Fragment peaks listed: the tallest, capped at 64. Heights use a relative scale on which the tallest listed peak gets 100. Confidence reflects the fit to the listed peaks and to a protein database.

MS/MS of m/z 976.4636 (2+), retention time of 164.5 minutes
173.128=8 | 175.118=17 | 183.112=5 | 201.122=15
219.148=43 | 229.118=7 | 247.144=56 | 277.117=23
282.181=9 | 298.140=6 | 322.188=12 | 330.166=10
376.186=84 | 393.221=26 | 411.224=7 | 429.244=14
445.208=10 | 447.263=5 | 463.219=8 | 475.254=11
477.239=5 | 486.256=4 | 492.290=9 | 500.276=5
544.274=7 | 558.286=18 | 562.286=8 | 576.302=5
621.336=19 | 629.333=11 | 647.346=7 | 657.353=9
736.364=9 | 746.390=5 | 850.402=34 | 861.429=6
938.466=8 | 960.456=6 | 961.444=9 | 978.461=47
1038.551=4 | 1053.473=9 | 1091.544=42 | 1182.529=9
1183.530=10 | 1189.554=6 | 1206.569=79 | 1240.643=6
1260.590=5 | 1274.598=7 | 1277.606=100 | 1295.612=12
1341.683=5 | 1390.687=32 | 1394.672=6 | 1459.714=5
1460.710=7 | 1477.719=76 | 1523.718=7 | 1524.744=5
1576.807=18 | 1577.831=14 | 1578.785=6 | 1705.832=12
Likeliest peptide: SLEVEVLEDDVSSVEFR
Confidence: 0.90
Competing matches: none close
Molecular formula: C84H134N20O33
Monoisotopic mass: 1950.9422 Da
Precursor mass error: -15.1 ppm
Matched intensity: 25%
Bond coverage: 10 of 16
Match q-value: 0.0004
Order not fixed by the main ion series: S1-L2, D10-E15
Fragment ions:
* 173.128 = a2
* 175.118 = y1
* 183.112 = b2-H2O
* 201.122 = b2
* 322.188 = y2
* 330.166 = b3
* 411.224 = b4-H2O
* 463.219 = internal-SVEF
* 558.286 = b5
* 657.353 = b6
* 938.466 = y8
* 1053.473 = y9
* 1182.529 = y10
* 1183.530 = y10 13C
* 1277.606 = y11-H2O
* 1295.612 = y11
* 1394.672 = y12
* 1523.718 = y13
Probable second peptide in the scan: VFEVSLADLQNDEVAFR [z=2] - b2 247.144, b3 376.186, y3 393.221, b4 475.254, y4 492.290, b5 562.286, y5 621.336, y6 736.364, y7 850.402, y8 978.461, y9 1091.544, y10 1206.569, y14 1576.807, y15 1705.832

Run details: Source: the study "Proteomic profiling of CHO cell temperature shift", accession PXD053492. Organism(s): Cricetulus griseus. Experimental condition: strain: CHO-K1 (monoclonal antibody producing); material: cells; medium: SFM-II; treatment: temperature shift to 31 °C. Protein cleavage by trypsin. For these measurements the instrument was Orbitrap Eclipse and fragmentation was done by HCD.